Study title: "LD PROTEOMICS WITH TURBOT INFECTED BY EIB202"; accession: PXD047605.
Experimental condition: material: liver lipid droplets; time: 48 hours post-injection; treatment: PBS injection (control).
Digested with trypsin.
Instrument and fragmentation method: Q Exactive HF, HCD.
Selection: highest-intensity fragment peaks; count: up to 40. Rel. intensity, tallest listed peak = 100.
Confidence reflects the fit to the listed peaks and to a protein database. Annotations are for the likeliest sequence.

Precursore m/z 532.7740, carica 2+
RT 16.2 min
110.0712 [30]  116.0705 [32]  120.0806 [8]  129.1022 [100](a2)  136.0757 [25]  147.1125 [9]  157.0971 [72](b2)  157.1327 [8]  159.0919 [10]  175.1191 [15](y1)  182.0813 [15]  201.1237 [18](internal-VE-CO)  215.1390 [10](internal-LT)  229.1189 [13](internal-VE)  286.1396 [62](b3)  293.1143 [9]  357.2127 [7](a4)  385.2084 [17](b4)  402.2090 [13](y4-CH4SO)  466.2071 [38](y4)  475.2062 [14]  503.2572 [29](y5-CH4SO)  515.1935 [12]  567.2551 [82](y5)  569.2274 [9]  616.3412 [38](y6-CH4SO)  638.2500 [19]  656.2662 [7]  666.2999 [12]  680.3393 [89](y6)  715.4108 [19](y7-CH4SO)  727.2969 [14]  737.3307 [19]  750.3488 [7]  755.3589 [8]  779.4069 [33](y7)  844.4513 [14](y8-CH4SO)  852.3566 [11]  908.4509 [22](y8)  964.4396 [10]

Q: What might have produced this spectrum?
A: GVEVLTGM[Oxidation]SR - 0.99

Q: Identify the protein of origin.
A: T-complex protein 1 subunit delta (cct4, A0A8D3DHV7), residues 144 to 153 (not unique: other genes encoding it, 2).

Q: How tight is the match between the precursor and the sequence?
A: The calculated m/z equals 532.7739; accordingly, the error equals +0.2 ppm.

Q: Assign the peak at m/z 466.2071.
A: The m/z 466.2071 peak is y4, meaning the last 4 residues (GMSR), charge 1+.

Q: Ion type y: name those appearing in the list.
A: y1, y4, y5, y6, y7 and y8.